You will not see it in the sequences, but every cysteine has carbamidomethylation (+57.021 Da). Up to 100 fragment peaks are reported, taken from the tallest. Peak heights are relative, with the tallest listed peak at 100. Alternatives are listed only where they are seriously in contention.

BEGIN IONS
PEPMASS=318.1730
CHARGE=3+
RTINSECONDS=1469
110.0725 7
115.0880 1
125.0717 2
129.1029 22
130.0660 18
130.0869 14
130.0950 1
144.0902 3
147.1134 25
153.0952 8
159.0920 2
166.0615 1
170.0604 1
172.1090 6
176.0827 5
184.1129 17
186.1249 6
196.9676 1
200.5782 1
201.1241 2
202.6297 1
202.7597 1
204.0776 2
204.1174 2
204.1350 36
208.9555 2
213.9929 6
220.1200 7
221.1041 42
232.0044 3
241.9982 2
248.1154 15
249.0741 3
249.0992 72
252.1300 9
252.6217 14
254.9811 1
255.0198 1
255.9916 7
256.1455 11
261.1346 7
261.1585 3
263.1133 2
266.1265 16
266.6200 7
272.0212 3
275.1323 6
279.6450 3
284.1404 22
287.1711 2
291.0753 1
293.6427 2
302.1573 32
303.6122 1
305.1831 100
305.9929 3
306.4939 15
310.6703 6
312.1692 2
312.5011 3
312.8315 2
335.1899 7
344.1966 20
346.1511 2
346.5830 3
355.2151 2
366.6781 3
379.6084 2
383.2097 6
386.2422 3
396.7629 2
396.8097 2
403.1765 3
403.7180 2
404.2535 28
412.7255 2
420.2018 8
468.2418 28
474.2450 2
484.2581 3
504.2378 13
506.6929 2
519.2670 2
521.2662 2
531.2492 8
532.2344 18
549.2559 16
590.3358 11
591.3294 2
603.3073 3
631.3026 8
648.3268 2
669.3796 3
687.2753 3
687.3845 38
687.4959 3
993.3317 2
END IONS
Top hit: QHPWVTGK
Match confidence: 99%
Precursor mass error: +4.7 ppm | Share of listed intensity explained: 64% | Bond coverage: 7 of 7 | Source protein: Calcium/calmodulin-dependent protein kinase type IV (CAMK4, Q16566) | Protein's organism: Homo sapiens
Fragment matches: y(1) at 147.1134 | y(2) at 204.1350 | y(3) at 305.1831 | y(3)²⁺ at 153.0952 | y(4) at 404.2535 | y(4)²⁺ at 202.6297 | y(5) at 590.3358 | y(6) at 687.3845 | y(6)²⁺ at 344.1966 | y(7)²⁺ at 412.7255 | b(2) at 266.1265 | b(4) at 549.2559 | b(4)²⁺ at 275.1323 | b(5) at 648.3268 | y(1)-H2O at 129.1029 | y(1)-NH3 at 130.0869 | y(2)-H2O at 186.1249 | y(3)-H2O at 287.1711 | y(3)-H2O²⁺ at 144.0902 | y(4)-H2O at 386.2422 | y(6)-H2O at 669.3796 | y(6)-H2O²⁺ at 335.1899 | y(7)-H2O²⁺ at 403.7180 | b(2)-H2O at 248.1154 | b(2)-NH3 at 249.0992 | b(3)-NH3 at 346.1511 | b(4)-H2O at 531.2492 | b(4)-NH3 at 532.2344 | b(4)-NH3²⁺ at 266.6200 | b(5)-NH3 at 631.3026 | b(6)-NH3²⁺ at 366.6781 | a(4) at 521.2662 | parent-H2O³⁺ at 312.1692 | parent-NH3³⁺ at 312.5011 | internal VT at 201.1241 | internal PW-CO at 256.1455 | internal PW at 284.1404 | internal PWV at 383.2097 | internal PWVT at 484.2581 | immonium H at 110.0725 | immonium W at 159.0920

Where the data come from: Sample from Homo sapiens. Fragmentation = HCD.